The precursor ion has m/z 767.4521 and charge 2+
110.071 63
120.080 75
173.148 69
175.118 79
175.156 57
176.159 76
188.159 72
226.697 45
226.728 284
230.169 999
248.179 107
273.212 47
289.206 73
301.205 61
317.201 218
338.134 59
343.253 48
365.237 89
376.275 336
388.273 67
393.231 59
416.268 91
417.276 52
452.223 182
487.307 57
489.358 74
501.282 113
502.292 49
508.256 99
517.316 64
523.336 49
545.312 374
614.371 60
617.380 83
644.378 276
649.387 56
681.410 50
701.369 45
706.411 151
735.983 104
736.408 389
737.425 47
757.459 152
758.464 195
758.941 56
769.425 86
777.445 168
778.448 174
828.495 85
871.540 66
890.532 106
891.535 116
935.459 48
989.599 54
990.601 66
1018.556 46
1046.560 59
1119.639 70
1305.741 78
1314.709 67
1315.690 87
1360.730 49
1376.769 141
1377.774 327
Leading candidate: (+229.16)-SVEVIAGC(+57.02)LK(+229.16)
Confidence: 0.99
Runners-up: n/a
Calculated monoisotopic mass: 1532.9002 Da; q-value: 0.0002; Observed mass: 1532.890 Da
Fragment matches:
m/z 230.169: cleaved tag
m/z 289.206: a1
m/z 317.201: b1
m/z 376.275: y1
m/z 388.273: a2
m/z 416.268: b2
m/z 417.276: b2 iso1
m/z 489.358: y2
m/z 517.316: a3
m/z 545.312: b3
m/z 644.378: b4
m/z 649.387: y3
m/z 706.411: y4
m/z 757.459: b5
m/z 758.941: precursor-NH3++
m/z 777.445: y5
m/z 828.495: b6
m/z 890.532: y6
m/z 891.535: y6 iso1
m/z 989.599: y7
m/z 990.601: y7 iso1

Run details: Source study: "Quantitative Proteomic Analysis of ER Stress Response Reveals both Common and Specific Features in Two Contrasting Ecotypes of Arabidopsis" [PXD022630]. Organism: Arabidopsis thaliana. Whole 9-day-old seedlings treated 12 h with 5 µg/mL tunicamycin or untreated; urea lysis, TCA precipitation, trypsin digestion, TMT labelling, high-pH reverse-phase fractionation, nanoLC-MS/MS on Q Exactive Plus. Sample conditions: material: whole seedlings. Proteolytic enzyme: trypsin. Fragmentation technique: HCD.